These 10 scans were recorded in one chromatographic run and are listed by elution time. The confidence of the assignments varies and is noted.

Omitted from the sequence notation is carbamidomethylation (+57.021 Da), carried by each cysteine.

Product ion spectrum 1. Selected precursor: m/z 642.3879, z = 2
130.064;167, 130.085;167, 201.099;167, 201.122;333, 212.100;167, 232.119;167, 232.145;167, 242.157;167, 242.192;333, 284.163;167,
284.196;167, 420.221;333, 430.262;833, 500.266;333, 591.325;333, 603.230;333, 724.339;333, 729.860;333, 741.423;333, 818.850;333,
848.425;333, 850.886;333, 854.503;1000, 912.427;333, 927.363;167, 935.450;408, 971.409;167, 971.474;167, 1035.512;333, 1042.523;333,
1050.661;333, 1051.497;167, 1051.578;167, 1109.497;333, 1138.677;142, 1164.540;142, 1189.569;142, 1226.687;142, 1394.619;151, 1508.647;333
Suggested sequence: IRVDGTVIPVSK
Posterior probability: 60%
Close rivals: something unlisted, 40%
Peak labels: y1-NH3 130.085, int(PVS) 284.163, y4 430.262, b7 741.423, b8 854.503

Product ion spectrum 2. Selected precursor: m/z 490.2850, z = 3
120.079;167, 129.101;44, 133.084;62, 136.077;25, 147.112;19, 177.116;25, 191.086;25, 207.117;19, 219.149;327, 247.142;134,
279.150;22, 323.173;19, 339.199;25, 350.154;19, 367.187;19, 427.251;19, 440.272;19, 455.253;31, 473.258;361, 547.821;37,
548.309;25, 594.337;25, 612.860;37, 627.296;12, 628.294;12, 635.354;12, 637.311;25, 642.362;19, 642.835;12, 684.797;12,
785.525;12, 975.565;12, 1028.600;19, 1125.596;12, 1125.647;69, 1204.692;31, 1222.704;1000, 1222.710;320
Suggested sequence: FVPPDEVVKPLTK
Posterior probability: 90%
Close rivals: n/a
Peak labels: immonium F 120.079, y1-H2O 129.101, y1 147.112, a2 219.149, b2 247.142, y9 1028.600, y10 1125.647, y11-H2O 1204.692, y11 1222.704

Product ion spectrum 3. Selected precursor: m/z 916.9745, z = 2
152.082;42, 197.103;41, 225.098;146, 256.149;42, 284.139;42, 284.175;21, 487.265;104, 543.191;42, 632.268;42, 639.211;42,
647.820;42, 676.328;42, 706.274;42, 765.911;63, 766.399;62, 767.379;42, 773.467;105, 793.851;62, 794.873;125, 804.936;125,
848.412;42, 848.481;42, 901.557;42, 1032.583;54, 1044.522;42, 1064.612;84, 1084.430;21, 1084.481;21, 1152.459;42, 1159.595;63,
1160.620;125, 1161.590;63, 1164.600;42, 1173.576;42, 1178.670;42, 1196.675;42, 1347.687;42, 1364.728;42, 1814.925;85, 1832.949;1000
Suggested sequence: HSPFGENYKPQLFIR
Posterior probability: 90%
Close rivals: n/a
Peak labels: a2 197.103, b2 225.098, y6 773.467, y13++ 804.936, y7 901.557, y8 1064.612, y9 1178.670, y11-NH3 1347.687, y11 1364.728, precursor 1832.949

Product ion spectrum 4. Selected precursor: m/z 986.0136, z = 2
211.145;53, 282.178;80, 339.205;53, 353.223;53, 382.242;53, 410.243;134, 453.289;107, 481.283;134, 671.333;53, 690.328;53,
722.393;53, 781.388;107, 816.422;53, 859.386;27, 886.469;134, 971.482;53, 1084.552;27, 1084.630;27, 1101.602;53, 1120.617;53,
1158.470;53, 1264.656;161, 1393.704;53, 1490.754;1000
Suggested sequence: AGAPLAPEYTQENVELLR
Posterior probability: 90%
Close rivals: n/a
Peak labels: int(PL) 211.145, int(GAPL) 339.205, b5 410.243, b6 481.283, y13++ 781.388, y15++ 886.469, b10 971.482, y9-NH3 1084.552, y9 1101.602, y10 1264.656, y11 1393.704, y12 1490.754

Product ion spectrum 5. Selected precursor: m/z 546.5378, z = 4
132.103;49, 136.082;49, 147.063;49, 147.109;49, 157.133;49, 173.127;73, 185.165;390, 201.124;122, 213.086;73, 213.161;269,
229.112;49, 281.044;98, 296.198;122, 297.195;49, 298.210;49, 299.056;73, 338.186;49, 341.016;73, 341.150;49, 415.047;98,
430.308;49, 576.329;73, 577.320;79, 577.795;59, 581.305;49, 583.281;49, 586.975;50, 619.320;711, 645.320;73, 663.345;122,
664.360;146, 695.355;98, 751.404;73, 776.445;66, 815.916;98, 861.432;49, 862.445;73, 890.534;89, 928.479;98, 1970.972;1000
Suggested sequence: VIDPQELVKQEIEDESRR
Posterior probability: 90%
Close rivals: n/a
Peak labels: a2 185.165, int(DP) 213.086, b2 213.161, y14+++ 586.975, y15+++ 619.320, y10++ 645.320, y17+++ 695.355, y12++ 751.404, y13++ 815.916, y15++ 928.479, y16 1970.972

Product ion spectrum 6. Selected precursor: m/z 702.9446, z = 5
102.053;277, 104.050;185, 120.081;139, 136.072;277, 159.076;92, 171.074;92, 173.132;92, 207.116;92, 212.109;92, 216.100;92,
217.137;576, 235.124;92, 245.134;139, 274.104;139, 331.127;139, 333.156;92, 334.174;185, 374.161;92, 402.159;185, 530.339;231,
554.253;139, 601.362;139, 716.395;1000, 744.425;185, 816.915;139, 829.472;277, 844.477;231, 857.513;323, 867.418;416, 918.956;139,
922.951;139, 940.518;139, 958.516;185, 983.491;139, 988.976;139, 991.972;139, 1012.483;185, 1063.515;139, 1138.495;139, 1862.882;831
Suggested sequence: GASDAGLYVPHSPNRFPGWDIEGEELDAELLR
Posterior probability: 85%
Close rivals: something unlisted, 15%
Peak labels: immonium F 120.081, b3 216.100, int(ASD) 274.104, b4 331.127, int(GLY) 334.174, b5 402.159, y4 530.339, b7-H2O 554.253, y5 601.362, y6 716.395, y7 829.472, y8-H2O 940.518, y8 958.516

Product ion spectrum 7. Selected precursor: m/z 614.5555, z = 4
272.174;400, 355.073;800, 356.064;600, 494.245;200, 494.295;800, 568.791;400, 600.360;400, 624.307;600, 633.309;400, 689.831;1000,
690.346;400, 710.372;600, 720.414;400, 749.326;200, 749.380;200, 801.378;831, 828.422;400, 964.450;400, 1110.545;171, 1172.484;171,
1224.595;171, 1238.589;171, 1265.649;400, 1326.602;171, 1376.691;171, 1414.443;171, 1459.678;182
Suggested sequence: CLVDLEAYLIETTANEKESTR
Posterior probability: 90%
Close rivals: n/a
Peak labels: y10++ 568.791, y11-H2O++ 624.307, y11++ 633.309, y12++ 689.831, y6 749.380, b7 801.378, b8 964.450

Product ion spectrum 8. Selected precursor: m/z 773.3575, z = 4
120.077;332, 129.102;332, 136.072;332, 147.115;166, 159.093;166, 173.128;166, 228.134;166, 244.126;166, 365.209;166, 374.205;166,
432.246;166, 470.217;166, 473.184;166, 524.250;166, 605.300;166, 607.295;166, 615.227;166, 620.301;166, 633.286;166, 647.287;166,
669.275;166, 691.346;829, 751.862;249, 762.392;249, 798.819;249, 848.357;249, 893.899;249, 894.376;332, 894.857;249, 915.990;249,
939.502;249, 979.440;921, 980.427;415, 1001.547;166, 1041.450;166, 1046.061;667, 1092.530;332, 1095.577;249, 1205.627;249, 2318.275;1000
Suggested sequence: VSGFLDEYKDDEIDCVLLGCAGMAGLDK
Posterior probability: 90%
Close rivals: n/a
Peak labels: y1-H2O 129.102, y1 147.115, b3 244.126, y4 432.246, y7 691.346, y8 762.392, b15++ 893.899, y10 979.440, y11 1092.530, y12 1205.627

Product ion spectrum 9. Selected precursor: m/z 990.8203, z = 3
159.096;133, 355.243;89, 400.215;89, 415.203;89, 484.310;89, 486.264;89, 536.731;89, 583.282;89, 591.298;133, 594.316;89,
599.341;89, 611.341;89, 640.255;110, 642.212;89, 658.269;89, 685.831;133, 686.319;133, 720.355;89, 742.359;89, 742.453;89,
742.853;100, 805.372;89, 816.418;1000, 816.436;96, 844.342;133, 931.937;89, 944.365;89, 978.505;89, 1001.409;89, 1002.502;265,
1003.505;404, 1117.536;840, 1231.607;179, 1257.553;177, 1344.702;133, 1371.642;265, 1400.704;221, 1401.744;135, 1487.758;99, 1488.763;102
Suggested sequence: QAIDDDANQTGQILSGLLDWPQATNASK
Posterior probability: 90%
Close rivals: n/a
Peak labels: int(PQATNA) 583.282, b6-H2O 640.255, b6 658.269, y8 816.418, y9 1002.502, y10 1117.536, b12 1257.553, y13 1400.704, y14 1487.758, y14 iso1 1488.763

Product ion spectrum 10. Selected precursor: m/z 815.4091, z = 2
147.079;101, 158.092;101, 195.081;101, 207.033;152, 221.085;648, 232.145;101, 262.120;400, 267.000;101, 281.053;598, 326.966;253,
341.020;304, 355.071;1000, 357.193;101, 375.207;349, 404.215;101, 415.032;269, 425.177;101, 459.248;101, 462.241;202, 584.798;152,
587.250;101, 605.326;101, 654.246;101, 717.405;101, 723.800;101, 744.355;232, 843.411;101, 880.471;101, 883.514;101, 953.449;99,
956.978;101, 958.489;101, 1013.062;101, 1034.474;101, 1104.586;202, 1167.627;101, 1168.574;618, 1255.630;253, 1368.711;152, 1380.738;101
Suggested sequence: FNLSPIDVFFAM[Oxidation]GR
Posterior probability: 90%
Close rivals: n/a
Peak labels: y1-NH3 158.092, y2 232.145, b2 262.120, b3-H2O 357.193, b3 375.207, b4 462.241, y10++ 584.798, y6 744.355, y7 843.411, y10-CH4SO 1104.586, y10 1168.574, y11 1255.630, y12 1368.711

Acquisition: Sample conditions: organism: Schwanniomyces etchellsii; strain: CECT 11406; material: yeast cells. Protein cleavage by trypsin. Instrument = TripleTOF 6600+.